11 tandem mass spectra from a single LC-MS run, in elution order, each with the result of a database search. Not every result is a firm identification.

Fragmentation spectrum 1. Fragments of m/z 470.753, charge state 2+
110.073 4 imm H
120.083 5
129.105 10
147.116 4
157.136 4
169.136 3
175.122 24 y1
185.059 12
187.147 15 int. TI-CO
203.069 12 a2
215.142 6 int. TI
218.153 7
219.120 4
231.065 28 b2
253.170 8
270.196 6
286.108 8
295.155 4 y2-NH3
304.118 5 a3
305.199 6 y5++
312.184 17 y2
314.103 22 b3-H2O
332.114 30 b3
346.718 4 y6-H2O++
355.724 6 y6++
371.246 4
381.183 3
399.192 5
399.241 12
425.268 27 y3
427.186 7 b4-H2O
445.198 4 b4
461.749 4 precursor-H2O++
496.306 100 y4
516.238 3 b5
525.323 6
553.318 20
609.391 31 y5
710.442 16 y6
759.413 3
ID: DDTIAIHR (prob. 99%)

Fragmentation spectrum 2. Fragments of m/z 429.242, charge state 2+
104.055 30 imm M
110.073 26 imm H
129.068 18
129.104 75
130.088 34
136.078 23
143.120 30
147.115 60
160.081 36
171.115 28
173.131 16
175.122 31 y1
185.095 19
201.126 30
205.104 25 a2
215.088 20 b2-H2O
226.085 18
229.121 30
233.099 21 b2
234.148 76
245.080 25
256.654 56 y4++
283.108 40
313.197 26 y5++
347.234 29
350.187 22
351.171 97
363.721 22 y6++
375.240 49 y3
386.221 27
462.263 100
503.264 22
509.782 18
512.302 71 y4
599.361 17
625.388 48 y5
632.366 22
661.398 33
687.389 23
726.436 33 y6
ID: MTLHSLR (prob. 98%)

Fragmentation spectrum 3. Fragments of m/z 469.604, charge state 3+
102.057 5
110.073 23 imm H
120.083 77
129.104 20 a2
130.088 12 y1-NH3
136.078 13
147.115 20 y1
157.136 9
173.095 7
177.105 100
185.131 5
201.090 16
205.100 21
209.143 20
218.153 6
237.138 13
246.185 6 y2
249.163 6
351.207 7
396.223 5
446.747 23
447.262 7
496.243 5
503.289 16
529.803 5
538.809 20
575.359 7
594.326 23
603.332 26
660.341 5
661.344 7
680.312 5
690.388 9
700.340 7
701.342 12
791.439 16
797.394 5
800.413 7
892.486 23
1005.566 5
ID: VGGLAQQGHLAEVK (prob. 60%)

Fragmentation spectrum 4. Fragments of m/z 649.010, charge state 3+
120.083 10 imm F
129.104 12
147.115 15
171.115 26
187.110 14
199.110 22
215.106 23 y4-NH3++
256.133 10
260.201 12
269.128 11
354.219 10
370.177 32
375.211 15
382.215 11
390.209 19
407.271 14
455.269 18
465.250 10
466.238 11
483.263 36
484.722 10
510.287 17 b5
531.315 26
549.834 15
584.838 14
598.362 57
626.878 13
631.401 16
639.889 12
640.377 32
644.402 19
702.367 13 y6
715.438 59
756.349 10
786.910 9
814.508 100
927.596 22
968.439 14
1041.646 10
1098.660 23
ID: RNPAAPFTTSSLQQEAAR (prob. 60%)

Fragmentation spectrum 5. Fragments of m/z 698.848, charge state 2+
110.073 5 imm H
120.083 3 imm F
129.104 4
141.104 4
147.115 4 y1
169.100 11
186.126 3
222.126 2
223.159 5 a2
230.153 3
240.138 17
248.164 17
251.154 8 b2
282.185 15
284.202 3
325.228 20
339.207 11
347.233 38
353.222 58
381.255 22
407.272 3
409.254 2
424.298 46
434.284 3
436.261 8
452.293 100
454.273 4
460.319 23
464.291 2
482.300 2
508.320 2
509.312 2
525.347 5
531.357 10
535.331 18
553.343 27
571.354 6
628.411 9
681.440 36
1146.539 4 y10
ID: HLTNMSGSFFQK (prob. 60%)

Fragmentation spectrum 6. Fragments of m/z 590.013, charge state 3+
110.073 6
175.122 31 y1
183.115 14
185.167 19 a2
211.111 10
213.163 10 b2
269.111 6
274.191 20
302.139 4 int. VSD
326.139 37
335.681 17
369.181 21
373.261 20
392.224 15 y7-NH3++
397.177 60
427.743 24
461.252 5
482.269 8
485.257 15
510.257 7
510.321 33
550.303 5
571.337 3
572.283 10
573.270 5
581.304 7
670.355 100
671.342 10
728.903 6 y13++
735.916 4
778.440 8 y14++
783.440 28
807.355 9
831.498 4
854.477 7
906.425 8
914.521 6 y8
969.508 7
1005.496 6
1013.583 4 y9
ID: LVVSDIQVNEGPTLKR (prob. 90%)

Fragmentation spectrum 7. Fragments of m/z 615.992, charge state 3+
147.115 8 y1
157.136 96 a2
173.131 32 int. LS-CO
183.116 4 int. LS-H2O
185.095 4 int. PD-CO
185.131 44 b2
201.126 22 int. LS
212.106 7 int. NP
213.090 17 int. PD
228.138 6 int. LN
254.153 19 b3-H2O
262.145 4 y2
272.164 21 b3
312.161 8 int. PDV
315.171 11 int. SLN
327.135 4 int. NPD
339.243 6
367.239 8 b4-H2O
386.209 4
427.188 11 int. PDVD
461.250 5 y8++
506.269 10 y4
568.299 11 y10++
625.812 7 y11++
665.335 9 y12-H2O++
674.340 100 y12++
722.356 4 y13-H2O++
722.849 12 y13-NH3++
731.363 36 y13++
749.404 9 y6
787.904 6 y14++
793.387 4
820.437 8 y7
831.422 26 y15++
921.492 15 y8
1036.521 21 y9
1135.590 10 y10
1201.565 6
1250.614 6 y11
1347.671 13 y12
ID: ALSLNPDVDTASRPFDK (prob. 99%)

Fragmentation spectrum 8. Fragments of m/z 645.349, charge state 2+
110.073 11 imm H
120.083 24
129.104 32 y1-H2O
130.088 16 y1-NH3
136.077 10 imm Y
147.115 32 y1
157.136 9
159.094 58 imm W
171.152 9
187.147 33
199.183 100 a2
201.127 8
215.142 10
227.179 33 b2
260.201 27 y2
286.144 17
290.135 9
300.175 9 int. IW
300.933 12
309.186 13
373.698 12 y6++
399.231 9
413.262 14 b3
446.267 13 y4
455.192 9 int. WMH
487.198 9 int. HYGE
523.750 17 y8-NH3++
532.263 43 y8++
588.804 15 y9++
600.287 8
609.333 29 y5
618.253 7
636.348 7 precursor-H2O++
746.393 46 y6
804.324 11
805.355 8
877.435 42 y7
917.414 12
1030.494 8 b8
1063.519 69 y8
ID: IIWMHYGELK (prob. 99%)

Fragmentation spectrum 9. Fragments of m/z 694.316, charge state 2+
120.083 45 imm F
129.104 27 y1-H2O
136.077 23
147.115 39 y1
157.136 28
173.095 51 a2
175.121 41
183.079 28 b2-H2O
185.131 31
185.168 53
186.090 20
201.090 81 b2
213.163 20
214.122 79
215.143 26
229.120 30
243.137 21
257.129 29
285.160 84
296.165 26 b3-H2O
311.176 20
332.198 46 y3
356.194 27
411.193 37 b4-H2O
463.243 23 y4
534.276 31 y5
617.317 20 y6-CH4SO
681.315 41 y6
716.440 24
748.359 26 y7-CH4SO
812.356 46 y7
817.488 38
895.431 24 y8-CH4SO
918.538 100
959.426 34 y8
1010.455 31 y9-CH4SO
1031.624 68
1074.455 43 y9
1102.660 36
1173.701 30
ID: EALDFMM[Oxidation]AMGQK (prob. 95%)
Likely also present: VNAALTTSILIDR, 2+, precursor 693.91. Ions: 175.121 y1, 214.122 b2, 285.160 b3, 356.194 b4, 716.440 y6, 817.488 y7, 918.538 y8, 1031.624 y9, 1102.660 y10, 1173.701 y11

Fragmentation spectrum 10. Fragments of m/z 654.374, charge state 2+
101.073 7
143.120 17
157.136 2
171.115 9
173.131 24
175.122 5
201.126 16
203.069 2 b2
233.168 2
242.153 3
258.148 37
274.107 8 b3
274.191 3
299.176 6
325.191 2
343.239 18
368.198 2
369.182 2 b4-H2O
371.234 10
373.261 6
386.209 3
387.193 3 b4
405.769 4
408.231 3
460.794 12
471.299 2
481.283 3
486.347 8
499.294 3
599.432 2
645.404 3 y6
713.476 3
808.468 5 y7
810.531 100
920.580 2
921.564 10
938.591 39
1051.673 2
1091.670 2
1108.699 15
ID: SDALLYGTLNIK (prob. 90%)
Likely also present: SLGIQPNILVVR, 2+, precursor 654.91. Ions: 175.122 y1, 201.126 b2, 258.148 b3, 274.191 y2, 371.234 b4, 373.261 y3, 486.347 y4, 499.294 b5, 599.432 y5, 713.476 y6, 810.531 y7, 938.591 y8, 1051.673 y9, 1108.699 y10

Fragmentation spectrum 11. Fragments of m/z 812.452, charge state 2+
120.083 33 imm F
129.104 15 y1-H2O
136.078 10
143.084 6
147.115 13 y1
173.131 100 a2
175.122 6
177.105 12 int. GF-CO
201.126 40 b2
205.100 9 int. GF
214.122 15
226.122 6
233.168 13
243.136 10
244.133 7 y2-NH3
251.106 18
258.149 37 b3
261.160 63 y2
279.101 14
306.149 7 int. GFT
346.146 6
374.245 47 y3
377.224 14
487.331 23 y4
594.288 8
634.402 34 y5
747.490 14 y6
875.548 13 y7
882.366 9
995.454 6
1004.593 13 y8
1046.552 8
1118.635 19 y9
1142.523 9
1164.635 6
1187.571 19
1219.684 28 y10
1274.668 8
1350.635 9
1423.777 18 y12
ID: SIGFTNEQIFIINK (prob. 99%)

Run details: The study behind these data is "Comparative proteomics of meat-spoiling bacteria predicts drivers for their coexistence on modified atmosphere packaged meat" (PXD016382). Conditions of this sample: material: bacterial cells; medium: meat simulation medium; time: exponential growth phase. Protease: trypsin. How were the spectra acquired? On Q Exactive HF-X, using HCD.